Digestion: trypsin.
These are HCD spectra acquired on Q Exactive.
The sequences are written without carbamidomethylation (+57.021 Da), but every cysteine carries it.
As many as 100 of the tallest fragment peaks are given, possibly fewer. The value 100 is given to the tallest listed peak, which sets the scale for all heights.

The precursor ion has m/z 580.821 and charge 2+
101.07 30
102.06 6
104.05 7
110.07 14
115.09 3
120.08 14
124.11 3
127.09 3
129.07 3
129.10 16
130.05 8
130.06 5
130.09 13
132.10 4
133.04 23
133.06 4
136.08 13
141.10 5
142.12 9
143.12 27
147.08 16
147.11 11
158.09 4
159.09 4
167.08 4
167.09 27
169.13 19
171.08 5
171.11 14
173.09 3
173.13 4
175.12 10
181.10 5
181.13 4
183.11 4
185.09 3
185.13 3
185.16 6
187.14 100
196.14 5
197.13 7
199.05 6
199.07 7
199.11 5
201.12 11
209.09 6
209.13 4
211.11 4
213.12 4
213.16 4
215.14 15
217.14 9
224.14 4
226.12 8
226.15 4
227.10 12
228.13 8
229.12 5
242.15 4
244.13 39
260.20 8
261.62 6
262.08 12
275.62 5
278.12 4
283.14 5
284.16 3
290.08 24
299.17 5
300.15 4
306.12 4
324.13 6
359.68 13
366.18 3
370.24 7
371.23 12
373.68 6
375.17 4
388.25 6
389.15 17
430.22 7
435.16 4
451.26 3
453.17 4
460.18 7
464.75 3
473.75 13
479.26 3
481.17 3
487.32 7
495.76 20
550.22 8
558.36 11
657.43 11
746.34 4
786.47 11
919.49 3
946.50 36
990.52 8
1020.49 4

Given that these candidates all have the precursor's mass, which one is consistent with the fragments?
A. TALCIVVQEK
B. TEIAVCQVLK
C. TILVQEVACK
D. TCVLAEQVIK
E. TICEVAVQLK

TICEVAVQLK (E).

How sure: almost certain, 99%
Ion assignments: y1 +K = 147.11, y2 +L = 260.20, y3 +Q = 388.25, y4 +V = 487.32, y5 +A = 558.36, y6 +V = 657.43, y7 +E = 786.47, y8 +C = 946.50, y8 2+ = 473.75, b2 +TI = 215.14, b3 +C = 375.17, y1-H2O = 129.10, y1-NH3 = 130.09, y3-H2O = 370.24, y3-NH3 = 371.23, y8-H2O 2+ = 464.75, b2-H2O = 197.13, a2 = 187.14, internal AVQ = 299.17, internal EVA = 300.15, internal CEV = 389.15, internal CEVA = 460.18, immonium Q = 101.07, immonium E = 102.06, immonium C(cam) = 133.04